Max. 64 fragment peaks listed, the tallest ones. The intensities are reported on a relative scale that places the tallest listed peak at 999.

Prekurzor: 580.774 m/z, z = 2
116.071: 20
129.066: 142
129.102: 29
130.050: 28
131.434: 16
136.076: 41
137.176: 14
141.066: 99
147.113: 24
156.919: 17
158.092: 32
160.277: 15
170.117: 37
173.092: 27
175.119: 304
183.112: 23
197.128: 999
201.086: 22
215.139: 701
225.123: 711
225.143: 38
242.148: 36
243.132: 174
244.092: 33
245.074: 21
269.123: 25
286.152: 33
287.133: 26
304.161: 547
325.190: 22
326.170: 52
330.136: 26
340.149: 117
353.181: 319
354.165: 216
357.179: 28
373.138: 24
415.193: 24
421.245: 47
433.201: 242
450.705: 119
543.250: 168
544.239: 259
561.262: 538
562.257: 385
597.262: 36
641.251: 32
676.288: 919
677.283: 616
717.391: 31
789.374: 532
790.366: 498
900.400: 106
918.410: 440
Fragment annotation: y1-NH3 = 158.092, y1 = 175.119, a2 = 215.139, b2-H2O = 225.123, b2 = 243.132, int DQ = 244.092, y2-H2O = 286.152, y2-NH3 = 287.133, y2 = 304.161, y5-NH3++ = 330.136, b3-H2O = 354.165, int LDQ = 357.179, y3-H2O = 415.193, y3 = 433.201, y7-H2O++ = 450.705, y4-H2O = 543.250, y4-NH3 = 544.239, y4 = 561.262, y5 = 676.288, y6 = 789.374, y7-H2O = 900.400, y7 = 918.410
Rank 1: ELQ(+0.98)LDQEER - 0.99
Modifications: deamidation on Q3; Formula: C47H77N13O21; Calculated mass: 1159.5357 Da; Protein: RUN and FYVE domain-containing protein 4 (RUFY4, Q6ZNE9); Protein positions: 272-280; Observed mass: 1159.533 Da; Residues the ladder does not order: E1-L2

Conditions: Species: Homo sapiens. Cleaved with trypsin. Frag. method: HCD.